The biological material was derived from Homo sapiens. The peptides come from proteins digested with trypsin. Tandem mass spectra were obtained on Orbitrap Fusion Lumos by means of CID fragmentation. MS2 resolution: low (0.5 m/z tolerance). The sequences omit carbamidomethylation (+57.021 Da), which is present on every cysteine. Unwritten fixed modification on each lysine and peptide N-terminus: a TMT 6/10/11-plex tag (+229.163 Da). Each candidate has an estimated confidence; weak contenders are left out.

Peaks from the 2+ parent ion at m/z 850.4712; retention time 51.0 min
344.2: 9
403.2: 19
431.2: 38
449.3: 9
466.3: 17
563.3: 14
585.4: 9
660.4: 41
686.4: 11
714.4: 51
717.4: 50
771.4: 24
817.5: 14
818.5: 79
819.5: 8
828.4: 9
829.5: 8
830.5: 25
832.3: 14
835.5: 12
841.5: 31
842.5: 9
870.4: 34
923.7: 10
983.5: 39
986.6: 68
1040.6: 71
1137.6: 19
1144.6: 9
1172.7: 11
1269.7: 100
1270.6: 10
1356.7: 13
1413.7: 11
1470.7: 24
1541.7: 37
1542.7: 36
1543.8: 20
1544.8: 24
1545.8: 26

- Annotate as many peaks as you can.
  466.3: y4; 563.3: y5; 660.4: y6; 717.4: y7; 830.5: y8; 986.6: y10; 1172.7: y12; 1269.7: y13; 1356.7: y14; 1413.7: y15; 344.2: b2; 431.2: b3; 585.4: b5; 714.4: b6; 771.4: b7; 870.4: b8; 983.5: b9; 1040.6: b10; 1137.6: b11; 449.3: y4-NH3; 403.2: a3; 686.4: a6; 841.5: precursor-H2O++; 1270.6: y13 13C

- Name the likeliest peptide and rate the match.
  GGSPGEGVLGPPPPPR
P(correct): 99%

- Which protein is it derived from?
  Integrator complex subunit 5 (INTS5, Q6P9B9), residues 454 to 469.